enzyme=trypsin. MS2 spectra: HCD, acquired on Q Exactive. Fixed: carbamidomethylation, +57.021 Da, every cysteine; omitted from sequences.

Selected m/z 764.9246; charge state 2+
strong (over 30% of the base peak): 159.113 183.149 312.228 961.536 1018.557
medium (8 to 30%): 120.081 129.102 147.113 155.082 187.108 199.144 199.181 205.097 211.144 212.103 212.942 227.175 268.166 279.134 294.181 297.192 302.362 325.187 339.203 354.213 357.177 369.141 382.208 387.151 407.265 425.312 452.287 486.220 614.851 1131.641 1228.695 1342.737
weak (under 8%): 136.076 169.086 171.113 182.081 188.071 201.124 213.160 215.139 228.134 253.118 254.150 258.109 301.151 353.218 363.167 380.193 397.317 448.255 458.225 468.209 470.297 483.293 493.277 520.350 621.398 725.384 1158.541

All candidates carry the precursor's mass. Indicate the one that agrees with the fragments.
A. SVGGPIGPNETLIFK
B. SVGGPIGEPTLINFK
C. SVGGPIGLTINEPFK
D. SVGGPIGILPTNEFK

A: SVGGPIGPNETLIFK. Matched ions (b and y): 13 for A, 10 for B, 10 for C and 10 for D.

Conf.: confident
Matched peaks: F immonium at 120.081 | y1-H2O at 129.102 | y1 at 147.113 | a2 at 159.113 | b2 at 187.108 | int GGP at 212.103 | int GPI at 268.166 | y2 at 294.181 | b4 at 301.151 | int GGPI at 325.187 | b5-H2O at 380.193 | int IGPN at 382.208 | y3 at 407.265 | int NETL at 458.225 | b6-H2O at 493.277 | y4 at 520.350 | y11^2 at 614.851 | y5 at 621.398 | y8 at 961.536 | y9 at 1018.557 | y10 at 1131.641 | y11 at 1228.695 | y13 at 1342.737